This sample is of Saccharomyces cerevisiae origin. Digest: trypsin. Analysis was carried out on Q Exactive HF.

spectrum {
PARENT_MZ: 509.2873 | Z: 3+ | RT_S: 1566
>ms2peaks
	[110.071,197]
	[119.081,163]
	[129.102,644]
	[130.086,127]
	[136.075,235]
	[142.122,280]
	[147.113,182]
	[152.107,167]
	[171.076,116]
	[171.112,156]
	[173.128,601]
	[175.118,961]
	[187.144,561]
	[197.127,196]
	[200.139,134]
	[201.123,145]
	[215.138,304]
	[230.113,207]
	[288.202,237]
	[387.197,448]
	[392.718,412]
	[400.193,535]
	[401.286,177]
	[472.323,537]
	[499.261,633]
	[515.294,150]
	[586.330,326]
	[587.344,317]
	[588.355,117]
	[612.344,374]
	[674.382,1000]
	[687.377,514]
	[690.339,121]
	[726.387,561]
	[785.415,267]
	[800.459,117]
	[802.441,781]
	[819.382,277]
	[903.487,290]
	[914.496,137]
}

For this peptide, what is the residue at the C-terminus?
The residue is arginine (R).

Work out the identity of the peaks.
y1+ = 175.118, y3+ = 387.197, y4+ = 515.294, y5+ = 586.330, y6+ = 687.377, y7+ = 800.459, y8+ = 914.496, b4+ = 400.193, b5+ = 499.261, b6+ = 612.344, b7+ = 726.387

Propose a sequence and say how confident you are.
#1 RAGDVLNLTAKPDR 99%